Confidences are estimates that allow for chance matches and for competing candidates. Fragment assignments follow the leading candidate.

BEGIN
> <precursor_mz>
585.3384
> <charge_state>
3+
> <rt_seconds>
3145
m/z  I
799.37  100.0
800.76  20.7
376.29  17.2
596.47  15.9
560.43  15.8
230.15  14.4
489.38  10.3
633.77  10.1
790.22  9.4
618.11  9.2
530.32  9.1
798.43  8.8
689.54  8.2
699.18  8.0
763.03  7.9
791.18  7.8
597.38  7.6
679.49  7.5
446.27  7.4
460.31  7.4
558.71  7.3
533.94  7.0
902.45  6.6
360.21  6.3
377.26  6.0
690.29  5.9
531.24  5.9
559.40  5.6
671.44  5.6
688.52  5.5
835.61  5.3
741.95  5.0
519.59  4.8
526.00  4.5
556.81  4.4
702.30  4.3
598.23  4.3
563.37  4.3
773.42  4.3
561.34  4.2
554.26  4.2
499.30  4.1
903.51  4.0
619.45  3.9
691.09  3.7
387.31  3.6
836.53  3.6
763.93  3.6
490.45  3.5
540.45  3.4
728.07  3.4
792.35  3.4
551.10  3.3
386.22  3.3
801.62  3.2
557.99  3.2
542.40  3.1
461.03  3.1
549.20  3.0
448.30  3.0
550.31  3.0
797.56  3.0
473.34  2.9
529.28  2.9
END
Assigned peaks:
376.29  y1+
489.38  y2+
560.43  y3+
688.52  y4+
835.61  y5+
596.47  y8++
689.54  y10++
448.30  b2+
563.37  b3+
633.77  b9++
542.40  y3-H2O+
671.44  y4-NH3+
490.45  y2+ M+1
561.34  y3+ M+1
836.53  y5+ M+1
Candidates:
#1 [TMT6plex]-FADRAEFQALK[TMT6plex] (confidence 99%)
Elemental formula: C75[13C]8H130N18[15N]2O21
Calculated monoisotopic mass: 1752.9928 Da
Intensity explained: 24%
Backbone bonds with an ion: 8 of 10
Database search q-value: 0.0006
Protein: Glutathione transferase (PECAL_5P10930, A0A8J2SZF7)
Protein positions: 42-52

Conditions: Sample origin: Pelagomonas calceolata. Peptides were produced with trypsin as the protease. The measurements used LTQ Orbitrap Velos as the mass spectrometer and CID for fragmentation. Fragment tolerance: 0.5 m/z.